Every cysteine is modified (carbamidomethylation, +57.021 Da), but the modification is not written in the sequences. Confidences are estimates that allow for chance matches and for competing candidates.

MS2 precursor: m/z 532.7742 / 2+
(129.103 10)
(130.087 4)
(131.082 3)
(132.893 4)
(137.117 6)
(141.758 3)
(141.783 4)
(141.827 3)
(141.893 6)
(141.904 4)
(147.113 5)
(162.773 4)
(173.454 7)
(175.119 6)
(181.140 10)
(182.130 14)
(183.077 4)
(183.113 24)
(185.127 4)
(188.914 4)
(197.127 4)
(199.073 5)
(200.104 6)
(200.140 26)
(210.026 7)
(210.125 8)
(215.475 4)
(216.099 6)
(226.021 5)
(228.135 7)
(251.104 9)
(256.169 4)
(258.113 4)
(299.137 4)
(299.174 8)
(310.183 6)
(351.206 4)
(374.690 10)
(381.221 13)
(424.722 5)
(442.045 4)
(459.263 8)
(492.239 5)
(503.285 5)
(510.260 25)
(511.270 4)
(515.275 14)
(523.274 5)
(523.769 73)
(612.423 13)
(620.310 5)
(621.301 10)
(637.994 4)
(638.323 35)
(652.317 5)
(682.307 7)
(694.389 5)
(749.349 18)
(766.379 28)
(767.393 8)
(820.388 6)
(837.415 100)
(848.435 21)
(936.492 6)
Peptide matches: {"QVAQQEAER[+6.0201]": "secure, 99%"}
PTMs: a heavy SILAC label on R9
Monoisotopic mass: 1063.5354 Da
Precursor error: -1.4 ppm
Intensity explained: 58%
Cleavages seen: 8 of 8
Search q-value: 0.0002
Source protein: Prohibitin 1 (PHB1, P35232)
Residues: 187-195
Taxon: Homo sapiens
Measured neutral mass: 1063.534 Da
Peak identities:
181.140 y1
200.104 AQ internal
200.140 a2
210.125 b2-H2O
228.135 b2
299.174 b3
310.183 y2
374.690 y6-H2O++
381.221 y3
510.260 y4
523.769 precursor-H2O++
620.310 y5-H2O
621.301 y5-NH3
638.323 y5
749.349 y6-NH3
766.379 y6
820.388 y7-NH3
837.415 y7
936.492 y8

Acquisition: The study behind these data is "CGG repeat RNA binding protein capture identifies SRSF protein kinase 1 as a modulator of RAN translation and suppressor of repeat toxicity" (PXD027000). The origin of the sample is Homo sapiens. Experimental condition: strain: HEK293T; material: cells; extract: FLAG pull-down of PP7-tagged RNA. Protease: trypsin. Mass spectrometer: Orbitrap Fusion. Fragmentation method: HCD.